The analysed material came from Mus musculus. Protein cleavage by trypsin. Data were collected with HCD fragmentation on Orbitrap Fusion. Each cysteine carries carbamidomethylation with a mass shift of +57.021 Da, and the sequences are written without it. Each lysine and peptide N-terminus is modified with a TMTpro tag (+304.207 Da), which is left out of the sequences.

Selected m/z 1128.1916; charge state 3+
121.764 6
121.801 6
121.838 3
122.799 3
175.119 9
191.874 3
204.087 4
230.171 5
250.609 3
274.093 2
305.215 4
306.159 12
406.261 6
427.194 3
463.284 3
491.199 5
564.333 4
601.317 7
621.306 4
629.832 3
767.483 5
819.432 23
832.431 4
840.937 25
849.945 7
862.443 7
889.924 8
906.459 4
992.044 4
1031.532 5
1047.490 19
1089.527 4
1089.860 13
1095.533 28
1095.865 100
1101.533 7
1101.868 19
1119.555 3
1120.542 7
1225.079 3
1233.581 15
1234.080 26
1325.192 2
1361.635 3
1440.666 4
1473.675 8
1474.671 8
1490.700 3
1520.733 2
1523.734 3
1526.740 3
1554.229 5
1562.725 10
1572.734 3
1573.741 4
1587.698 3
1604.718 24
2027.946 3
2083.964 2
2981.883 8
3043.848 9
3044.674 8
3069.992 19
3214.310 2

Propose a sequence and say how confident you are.
1) TGTWS[+79.9663]PERGPPIDMPNSQPNSQSVEMR	near certain, 99%

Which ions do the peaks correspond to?
mz,ion
175.12,y1
305.22,whole tag
306.16,y2
406.26,b1
427.19,int. PNSQ
463.28,b2
564.33,b3
601.32,b8-H3PO4^2
621.31,y5
629.83,b9-H3PO4^2
819.43,b5-H3PO4
840.94,b13-H3PO4^2
889.92,b13^2
906.46,b14-H3PO4^2
1047.49,y9
1095.53,precursor-H3PO4^3
1095.87,precursor-H3PO4^3+i
1119.56,b18-H3PO4^2
1120.54,y20^2
1233.58,y22^2
1234.08,y22^2+i
1473.68,y13
1474.67,b24^2
1587.70,y14-NH3
1604.72,y14
2083.96,y19